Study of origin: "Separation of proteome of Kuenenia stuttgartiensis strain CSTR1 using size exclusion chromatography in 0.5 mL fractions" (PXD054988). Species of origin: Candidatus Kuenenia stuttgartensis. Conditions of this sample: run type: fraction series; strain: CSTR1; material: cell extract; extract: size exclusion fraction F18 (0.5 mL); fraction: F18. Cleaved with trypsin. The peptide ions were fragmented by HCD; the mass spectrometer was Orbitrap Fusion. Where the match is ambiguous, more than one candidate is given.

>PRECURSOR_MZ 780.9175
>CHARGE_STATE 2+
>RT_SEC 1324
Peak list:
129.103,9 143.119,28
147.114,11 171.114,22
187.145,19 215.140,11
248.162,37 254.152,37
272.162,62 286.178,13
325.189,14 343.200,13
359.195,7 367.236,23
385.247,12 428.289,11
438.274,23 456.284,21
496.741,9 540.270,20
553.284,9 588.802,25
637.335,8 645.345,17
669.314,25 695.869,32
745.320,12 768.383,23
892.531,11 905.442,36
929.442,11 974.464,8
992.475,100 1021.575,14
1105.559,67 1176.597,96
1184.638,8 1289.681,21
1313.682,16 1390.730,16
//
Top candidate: GITIAISHVEYETK
Match confidence: high
Lower-ranked matches: none found
Molecular formula: C70H113N17O23
Monoisotopic mass: 1559.8195 Da
Precursor mass error: +0.6 ppm
Share of listed intensity explained: 94%
Backbone bonds with an ion: 12 of 13
Order not shown by the fragments: G1-I2
Assignments: 129.10 = y1-H2O, 143.12 = a2, 147.11 = y1, 171.11 = b2, 187.15 = IT-CO internal, 215.14 = IT internal, 248.16 = y2, 254.15 = b3-H2O, 272.16 = b3, 286.18 = TIA internal, 359.20 = y3-H2O, 367.24 = b4-H2O, 385.25 = b4, 428.29 = a5, 438.27 = b5-H2O, 456.28 = b5, 496.74 = y8++, 540.27 = y4, 553.28 = y9++, 588.80 = y10++, 645.35 = y11++, 669.31 = y5, 695.87 = y12++, 768.38 = y6, 892.53 = b9, 905.44 = y7, 974.46 = y8-H2O, 992.48 = y8, 1021.58 = b10, 1105.56 = y9, 1176.60 = y10, 1184.64 = b11, 1289.68 = y11, 1313.68 = b12, 1390.73 = y12